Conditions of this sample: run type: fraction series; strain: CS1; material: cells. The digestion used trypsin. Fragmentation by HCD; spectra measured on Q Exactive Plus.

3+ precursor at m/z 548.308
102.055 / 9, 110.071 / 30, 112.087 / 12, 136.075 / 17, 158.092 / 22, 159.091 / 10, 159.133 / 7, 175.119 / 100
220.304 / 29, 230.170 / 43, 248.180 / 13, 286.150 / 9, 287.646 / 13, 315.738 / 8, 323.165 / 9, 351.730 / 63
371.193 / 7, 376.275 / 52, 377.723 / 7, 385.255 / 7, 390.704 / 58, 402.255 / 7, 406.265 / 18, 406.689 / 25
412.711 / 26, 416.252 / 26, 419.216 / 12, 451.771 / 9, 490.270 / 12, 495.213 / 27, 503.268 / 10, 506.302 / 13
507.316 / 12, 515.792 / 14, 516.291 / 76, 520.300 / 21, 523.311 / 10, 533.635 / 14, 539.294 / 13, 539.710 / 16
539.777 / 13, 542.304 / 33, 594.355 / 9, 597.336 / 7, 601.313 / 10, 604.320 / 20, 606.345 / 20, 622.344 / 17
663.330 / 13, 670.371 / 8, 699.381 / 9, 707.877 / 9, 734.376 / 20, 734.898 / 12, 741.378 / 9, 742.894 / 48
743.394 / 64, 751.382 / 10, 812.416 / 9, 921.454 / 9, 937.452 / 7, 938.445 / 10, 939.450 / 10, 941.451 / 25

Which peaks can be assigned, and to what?
y1 +R 175.119; y4 +AWA 503.268; y5 +T 604.320; y6 +H 741.378; y6(2+) 371.193; y7 +A 812.416; y8 +E 941.451; b2(2+) +[TMT6plex]-K[TMT6plex]D 351.730; b3(2+) +E 416.252; b4(2+) +A 451.771; b5(2+) +H 520.300; b7(2+) +TA 606.345; b8(2+) +W 699.381; b9(2+) +A 734.898; y1-NH3 158.092; b7-H2O(2+) 597.336; precursor-H2O(3+) 542.304; E immonium 102.055; H immonium 110.071; R-NH3 immonium 112.087; W immonium 159.091; cleaved tag 230.170

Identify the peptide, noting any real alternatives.
[TMT6plex]-K[TMT6plex]DEAHTAWAR
Estimated probability: 99%

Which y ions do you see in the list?
y1, y4, y5, y6, y7 and y8.

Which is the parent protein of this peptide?
Glycosyltransferase family 2 protein (E8L03_01170, A0ABX6NDF1), residues 216 to 225; it is shared, with other genes numbering 1.